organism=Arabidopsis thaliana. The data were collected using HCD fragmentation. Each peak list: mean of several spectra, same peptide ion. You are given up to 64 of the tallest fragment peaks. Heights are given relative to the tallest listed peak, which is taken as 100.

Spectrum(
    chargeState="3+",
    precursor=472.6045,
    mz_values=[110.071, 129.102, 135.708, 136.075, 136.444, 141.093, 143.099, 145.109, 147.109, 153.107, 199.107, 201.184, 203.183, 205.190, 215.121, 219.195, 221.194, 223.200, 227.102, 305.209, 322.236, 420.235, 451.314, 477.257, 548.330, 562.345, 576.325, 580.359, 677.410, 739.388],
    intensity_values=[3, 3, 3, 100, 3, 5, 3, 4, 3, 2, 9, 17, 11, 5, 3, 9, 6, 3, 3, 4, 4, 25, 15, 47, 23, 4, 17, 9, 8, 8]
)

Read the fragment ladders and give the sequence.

Precursor: m/z 472.6045; charge: 3+; neutral mass: 1414.792 Da.

Here is the y series, read from the C-terminus and starting from water plus a proton (19.018):
y1 451.314: +432.296 = K(+304.21)
y2 580.359: +129.045 = E
y3 677.410: +97.051 = P
From the last y ion to the intact peptide (MH+): 738.39 = an open gap

b ions: N-terminus first, starting mass one proton (1.007):
b1 420.235: +419.228 = D with the terminal +304.21
b2 477.257: +57.022 = G
b3 576.325: +99.068 = V
b4 739.388: +163.063 = Y
Step from the final b ion to the whole peptide (MH+ - H2O): 658.40 = an open gap

The matched peptide reads (+304.21)-DGVYPEK(+304.21) and has a calculated mass of 1414.792 Da.

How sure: 99%
What each peak is: 136.08 immonium Y; 477.26 b2; 420.24 b1; 548.33 a3; 576.33 b3; 451.31 y1; 199.11 int PE-28; 580.36 y2; 739.39 b4; 677.41 y3; 305.21 tag ion; 562.35 y2-18; 227.10 int PE